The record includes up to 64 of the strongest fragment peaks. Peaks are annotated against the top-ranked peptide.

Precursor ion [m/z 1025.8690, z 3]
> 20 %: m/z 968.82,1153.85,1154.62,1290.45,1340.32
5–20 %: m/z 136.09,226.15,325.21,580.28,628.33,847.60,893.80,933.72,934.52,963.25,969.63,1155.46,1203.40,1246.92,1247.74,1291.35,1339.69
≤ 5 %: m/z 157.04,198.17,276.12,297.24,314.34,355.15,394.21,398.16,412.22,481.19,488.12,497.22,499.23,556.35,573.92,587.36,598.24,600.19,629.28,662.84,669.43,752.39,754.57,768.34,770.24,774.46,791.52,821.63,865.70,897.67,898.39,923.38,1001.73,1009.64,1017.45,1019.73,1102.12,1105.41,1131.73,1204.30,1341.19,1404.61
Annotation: y22^2+ at 1153.85, y25^2+ at 1290.45, y28^3+ at 968.82, y24^2+ at 1246.92, y26^2+ at 1339.69, y23^2+ at 1203.40, b8-H2O at 752.39, b4 at 398.16, b11 at 1009.64, b5 at 497.22
ID: ATPQVSSVPAAEEDVTEIATVPGVPTRTPR, probability 90%
Modified residues: none | Formula: C132H219N37O47 | Calculated monoisotopic mass: 3074.5884 Da | Cleavages seen: 7 of 29 | From protein: GAS2-like protein 1 (Gas2l1, Q8JZP9) | Observed mass: 3074.585 Da

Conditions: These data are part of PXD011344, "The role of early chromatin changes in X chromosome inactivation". Sample organism: Mus musculus. Experimental condition: strain: TX1072 female embryonic stem cell line or derived clone; material: embryonic stem cell nuclear extract; extract: anti-FLAG immunoprecipitation, on-bead digest. Digestion was done with trypsin. Tandem mass spectra were obtained on Orbitrap Fusion by means of HCD fragmentation. MS2 resolution: low (0.5 m/z tolerance).